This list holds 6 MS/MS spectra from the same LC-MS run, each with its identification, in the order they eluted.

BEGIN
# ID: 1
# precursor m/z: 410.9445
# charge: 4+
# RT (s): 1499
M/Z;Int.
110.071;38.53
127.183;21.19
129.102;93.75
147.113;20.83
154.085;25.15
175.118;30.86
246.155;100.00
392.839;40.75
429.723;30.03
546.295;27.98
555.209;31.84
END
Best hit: ADHSGSLDPTNKGDAR (confidence 90%)
Residues the ladder does not order: A1-S6, L7-D8, P9-N11, K12-D14
Annotation: 175.118 = y1; 246.155 = y2; 546.295 = y5; 429.723 = y8(2+); 555.209 = b6; 110.071 = Imm-H

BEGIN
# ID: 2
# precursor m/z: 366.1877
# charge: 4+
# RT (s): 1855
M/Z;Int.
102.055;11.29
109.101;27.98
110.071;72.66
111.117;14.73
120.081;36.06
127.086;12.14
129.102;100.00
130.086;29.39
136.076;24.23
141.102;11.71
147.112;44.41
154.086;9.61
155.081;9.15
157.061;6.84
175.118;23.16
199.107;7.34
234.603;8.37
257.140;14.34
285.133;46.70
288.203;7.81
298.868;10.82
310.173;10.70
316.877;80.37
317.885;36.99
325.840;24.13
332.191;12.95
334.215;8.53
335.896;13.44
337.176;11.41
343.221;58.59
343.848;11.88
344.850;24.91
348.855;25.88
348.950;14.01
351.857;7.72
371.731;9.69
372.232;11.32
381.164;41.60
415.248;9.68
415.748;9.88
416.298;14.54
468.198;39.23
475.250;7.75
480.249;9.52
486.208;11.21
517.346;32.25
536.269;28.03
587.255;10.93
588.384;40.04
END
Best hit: HFNSM[+15.9949]SGPATLRK (confidence 99%)
Residues the ladder does not order: H1-F2, N3-S4, L11-R12
Annotation: 147.112 = y1; 416.298 = y3; 517.346 = y4; 588.384 = y5; 343.221 = y6(2+); 371.731 = y7(2+); 415.248 = y8(2+); 285.133 = b2; 486.208 = b4; 129.102 = y1-18; 130.086 = y1-17; 334.215 = y6-18(2+); 480.249 = y9-17(2+); 381.164 = b3-18; 468.198 = b4-18; 234.603 = b4-18(2+); 257.140 = a2; 127.086 = int. GP-28; 155.081 = int. GP; 110.071 = Imm-H; 120.081 = Imm-F; 415.748 = y8(2+) isotope

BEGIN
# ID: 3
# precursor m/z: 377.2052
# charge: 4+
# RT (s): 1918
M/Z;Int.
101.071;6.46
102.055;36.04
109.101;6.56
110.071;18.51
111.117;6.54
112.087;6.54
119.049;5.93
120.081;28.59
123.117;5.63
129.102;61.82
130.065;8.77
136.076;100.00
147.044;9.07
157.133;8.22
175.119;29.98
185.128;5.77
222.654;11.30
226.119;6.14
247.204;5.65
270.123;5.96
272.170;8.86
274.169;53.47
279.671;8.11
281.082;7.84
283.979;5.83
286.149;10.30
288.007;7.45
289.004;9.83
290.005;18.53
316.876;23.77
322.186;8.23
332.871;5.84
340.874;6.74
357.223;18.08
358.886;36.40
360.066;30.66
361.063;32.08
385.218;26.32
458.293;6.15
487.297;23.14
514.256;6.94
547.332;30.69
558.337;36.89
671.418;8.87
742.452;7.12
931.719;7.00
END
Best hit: YNKDGSVAIASKPR (confidence 90%)
Residues the ladder does not order: Y1-V7, S11-K12
Annotation: 175.119 = y1; 272.170 = y2; 487.297 = y4; 558.337 = y5; 279.671 = y5(2+); 671.418 = y6; 742.452 = y7; 112.087 = Imm-R-17; 136.076 = Imm-Y

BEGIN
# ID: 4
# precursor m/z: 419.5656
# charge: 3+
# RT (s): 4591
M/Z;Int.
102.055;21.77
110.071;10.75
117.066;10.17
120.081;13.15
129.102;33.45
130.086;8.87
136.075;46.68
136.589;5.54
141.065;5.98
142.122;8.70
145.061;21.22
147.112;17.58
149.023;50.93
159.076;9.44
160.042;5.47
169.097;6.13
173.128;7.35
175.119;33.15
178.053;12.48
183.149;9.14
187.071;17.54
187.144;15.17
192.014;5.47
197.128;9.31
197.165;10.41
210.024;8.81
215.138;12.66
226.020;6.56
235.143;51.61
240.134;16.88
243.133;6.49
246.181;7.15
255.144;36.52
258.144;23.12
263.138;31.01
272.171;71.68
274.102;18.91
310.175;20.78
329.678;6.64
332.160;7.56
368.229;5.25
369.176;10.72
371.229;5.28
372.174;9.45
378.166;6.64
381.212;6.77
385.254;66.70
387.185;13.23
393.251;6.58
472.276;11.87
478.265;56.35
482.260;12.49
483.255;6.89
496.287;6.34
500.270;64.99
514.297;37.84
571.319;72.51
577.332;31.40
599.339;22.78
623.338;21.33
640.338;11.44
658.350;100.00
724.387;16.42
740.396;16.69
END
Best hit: KEELVSGELPR (confidence 99%)
Residues the ladder does not order: K1-E2
Annotation: 175.119 = y1; 272.171 = y2; 136.589 = y2(2+); 385.254 = y3; 514.297 = y4; 571.319 = y5; 658.350 = y6; 329.678 = y6(2+); 258.144 = b2; 387.185 = b3; 500.270 = b4; 599.339 = b5; 255.144 = y2-17; 368.229 = y3-17; 496.287 = y4-18; 640.338 = y6-18; 740.396 = y7-17; 240.134 = b2-18; 369.176 = b3-18; 482.260 = b4-18; 472.276 = a4; 117.066 = int. SG-28; 145.061 = int. SG; 159.076 = int. GE-28; 187.071 = int. GE; 215.138 = int. EL-28; 243.133 = int. EL; 274.102 = int. SGE; 372.174 = int. EEL; 102.055 = Imm-E

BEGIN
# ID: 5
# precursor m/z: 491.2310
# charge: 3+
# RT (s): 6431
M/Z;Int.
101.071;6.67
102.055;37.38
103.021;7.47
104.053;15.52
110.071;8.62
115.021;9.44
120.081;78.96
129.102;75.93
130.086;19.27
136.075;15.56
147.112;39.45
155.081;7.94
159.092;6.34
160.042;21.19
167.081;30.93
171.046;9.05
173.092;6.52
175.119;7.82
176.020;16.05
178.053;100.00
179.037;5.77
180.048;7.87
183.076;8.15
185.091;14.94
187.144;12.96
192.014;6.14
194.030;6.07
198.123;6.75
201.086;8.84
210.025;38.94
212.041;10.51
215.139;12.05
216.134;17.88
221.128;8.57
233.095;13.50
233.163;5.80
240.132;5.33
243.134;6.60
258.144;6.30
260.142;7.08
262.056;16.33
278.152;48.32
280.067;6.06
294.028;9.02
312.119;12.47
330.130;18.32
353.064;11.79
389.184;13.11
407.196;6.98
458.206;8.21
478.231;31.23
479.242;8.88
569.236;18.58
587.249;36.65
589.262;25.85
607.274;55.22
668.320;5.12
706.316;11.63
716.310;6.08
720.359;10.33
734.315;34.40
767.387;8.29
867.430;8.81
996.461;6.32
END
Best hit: EMSKEFIEAEMK (confidence 99%)
Residues the ladder does not order: E1-K4
Annotation: 147.112 = y1; 278.152 = y2; 407.196 = y3; 478.231 = y4; 607.274 = y5; 720.359 = y6; 867.430 = y7; 996.461 = y8; 129.102 = y1-18; 130.086 = y1-17; 260.142 = y2-18; 389.184 = y3-18; 589.262 = y5-18; 458.206 = b4-18; 587.249 = b5-18; 734.315 = b6-18; 102.055 = a1; 233.095 = a2; 173.092 = int. EA-28; 183.076 = int. EA-18; 198.123 = int. SK-18; 201.086 = int. EA; 215.139 = int. IE-28; 216.134 = int. SK; 240.132 = int. KE-18; 243.134 = int. IE; 258.144 = int. KE; 312.119 = int. EAE-18; 330.130 = int. EAE; 104.053 = Imm-M; 120.081 = Imm-F

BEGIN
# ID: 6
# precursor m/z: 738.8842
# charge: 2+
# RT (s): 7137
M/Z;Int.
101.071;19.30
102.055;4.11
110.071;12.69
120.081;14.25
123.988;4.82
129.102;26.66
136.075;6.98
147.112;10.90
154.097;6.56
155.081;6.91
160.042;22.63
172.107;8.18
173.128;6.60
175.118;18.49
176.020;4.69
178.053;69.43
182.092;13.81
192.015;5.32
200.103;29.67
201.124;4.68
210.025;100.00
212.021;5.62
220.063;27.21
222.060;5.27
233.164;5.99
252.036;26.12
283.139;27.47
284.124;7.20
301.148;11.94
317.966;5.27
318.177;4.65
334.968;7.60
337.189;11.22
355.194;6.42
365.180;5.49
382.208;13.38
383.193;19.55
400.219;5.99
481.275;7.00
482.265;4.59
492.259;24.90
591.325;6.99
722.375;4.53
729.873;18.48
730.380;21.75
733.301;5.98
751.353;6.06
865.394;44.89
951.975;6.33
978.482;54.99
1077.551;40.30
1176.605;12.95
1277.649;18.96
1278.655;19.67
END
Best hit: QATVVLNC[+57.0215]VGPYR (confidence 99%)
Residues the ladder does not order: Q1-A2, G10-Y12
Annotation: 175.118 = y1; 492.259 = y4; 591.325 = y5; 751.353 = y6; 865.394 = y7; 978.482 = y8; 1077.551 = y9; 1176.605 = y10; 1277.649 = y11; 200.103 = b2; 301.148 = b3; 400.219 = b4; 182.092 = b2-18; 283.139 = b3-18; 284.124 = b3-17; 382.208 = b4-18; 383.193 = b4-17; 481.275 = b5-18; 482.265 = b5-17; 101.071 = a1; 172.107 = a2; 729.873 = precursor-18(2+); 730.380 = precursor-17(2+); 155.081 = int. GP; 173.128 = int. TV-28; 201.124 = int. TV; 136.075 = Imm-Y; 1278.655 = y11 isotope

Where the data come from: The study covers Homo sapiens and Mus musculus. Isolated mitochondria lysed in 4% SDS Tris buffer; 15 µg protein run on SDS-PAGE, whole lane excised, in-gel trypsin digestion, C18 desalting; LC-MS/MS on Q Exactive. For digestion, trypsin was used. Source instrument: Q Exactive.